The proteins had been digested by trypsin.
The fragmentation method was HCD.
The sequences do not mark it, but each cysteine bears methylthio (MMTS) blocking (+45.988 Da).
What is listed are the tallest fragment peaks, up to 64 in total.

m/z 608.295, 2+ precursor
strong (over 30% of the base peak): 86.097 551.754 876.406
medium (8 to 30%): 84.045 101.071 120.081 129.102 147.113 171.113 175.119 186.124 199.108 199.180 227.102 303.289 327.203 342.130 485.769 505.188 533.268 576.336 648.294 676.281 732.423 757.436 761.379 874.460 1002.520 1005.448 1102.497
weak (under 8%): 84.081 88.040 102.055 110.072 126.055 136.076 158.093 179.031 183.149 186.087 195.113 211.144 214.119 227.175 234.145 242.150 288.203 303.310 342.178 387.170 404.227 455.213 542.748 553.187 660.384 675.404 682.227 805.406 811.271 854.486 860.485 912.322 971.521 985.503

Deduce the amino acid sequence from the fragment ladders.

The precursor is at m/z 608.295, its charge is 2+, and its neutral mass is 1214.575 Da.

y ions read from the C-terminal end; the starting point is water plus a proton (19.018):
y1 175.119: +156.101 = R
y(n) 404.227: +229.108 = a gap consistent with Q + T
y(n) 533.268: +129.041 = E
y(n) 648.294: +115.026 = D
y(n) 761.379: +113.085 = L/I
y(n) 876.406: +115.027 = D
y(n) 1005.448: +129.042 = E
y(n) 1102.497: +97.049 = P
End of the y ladder to MH+: 113.09 = L/I

We read the b series from the N-terminus, starting from a proton (1.007):
b2 211.144: +210.137 = a gap consistent with L/I + P
b4 455.213: +244.069 = a gap consistent with D + E, or M(+15.99) + P

So far the sequence reads LPEDLDE[229.108]R, with masses in place of the unread parts. L = Leu or Ile.

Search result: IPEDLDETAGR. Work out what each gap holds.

TAG weighs 229.106, for the gap of 229.108.
The peptide's calculated mass is 1214.578 Da.

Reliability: very high
Labelled peaks: 84.045 -> imm E-H2O, 86.097 -> imm L/I, 88.040 -> imm D, 102.055 -> imm E, 158.093 -> y1-NH3, 175.119 -> y1, 183.149 -> a2, 199.108 -> int. PE-CO, 211.144 -> b2, 227.102 -> int. PE, 342.130 -> int. PED, 404.227 -> y4, 455.213 -> b4, 533.268 -> y5, 542.748 -> y10-H2O^2, 551.754 -> y10^2, 648.294 -> y6, 761.379 -> y7, 876.406 -> y8, 1005.448 -> y9, 1102.497 -> y10
Probable second peptide in the scan: LLQQGVGTASIK, 2+, precursor 607.86. Ions: 147.113 -> y1, 227.175 -> b2, 576.336 -> y6, 675.404 -> y7, 732.423 -> y8, 860.485 -> y9